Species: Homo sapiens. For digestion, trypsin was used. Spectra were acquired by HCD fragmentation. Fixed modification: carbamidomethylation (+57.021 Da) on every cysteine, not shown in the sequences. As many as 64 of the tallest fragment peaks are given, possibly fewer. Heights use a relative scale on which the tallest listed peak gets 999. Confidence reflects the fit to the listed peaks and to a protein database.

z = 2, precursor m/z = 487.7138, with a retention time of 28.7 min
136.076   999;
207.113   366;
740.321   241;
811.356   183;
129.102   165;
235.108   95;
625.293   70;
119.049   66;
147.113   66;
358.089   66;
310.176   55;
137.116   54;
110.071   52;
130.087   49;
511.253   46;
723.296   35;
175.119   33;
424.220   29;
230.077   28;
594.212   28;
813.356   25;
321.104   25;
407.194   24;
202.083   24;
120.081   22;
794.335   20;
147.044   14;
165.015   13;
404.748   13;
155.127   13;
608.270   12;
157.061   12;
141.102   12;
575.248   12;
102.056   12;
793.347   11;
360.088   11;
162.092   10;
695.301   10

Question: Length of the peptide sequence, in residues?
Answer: Peptide length = 8 residues.

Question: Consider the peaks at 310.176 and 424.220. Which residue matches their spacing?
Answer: The spacing comes out at 114.044. That corresponds to asparagine (N), residue mass 114.043.

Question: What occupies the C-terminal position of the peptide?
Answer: K = lysine.

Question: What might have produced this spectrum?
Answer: {"YAN(deam)NSNYK": "95%"}

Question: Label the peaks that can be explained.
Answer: 129.102 -> y1-18; 130.087 -> y1-17; 136.076 -> immonium Y; 147.113 -> y1; 202.083 -> internal-NS; 207.113 -> a2; 230.077 -> internal-N(deam)N; 235.108 -> b2; 310.176 -> y2; 407.194 -> y3-17; 424.220 -> y3; 511.253 -> y4; 608.270 -> y5-17; 625.293 -> y5; 723.296 -> y6-17; 740.321 -> y6; 793.347 -> y7-18; 794.335 -> y7-17; 811.356 -> y7

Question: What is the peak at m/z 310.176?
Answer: m/z 310.176 = y2; the last 2 residues (YK), charge 1+.

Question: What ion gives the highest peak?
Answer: The ion observed at m/z 136.076 is immonium Y. It represents the immonium ion of tyrosine.

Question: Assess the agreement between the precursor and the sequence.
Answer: The calculated m/z equals 487.7143; accordingly, the error equals -1.1 ppm.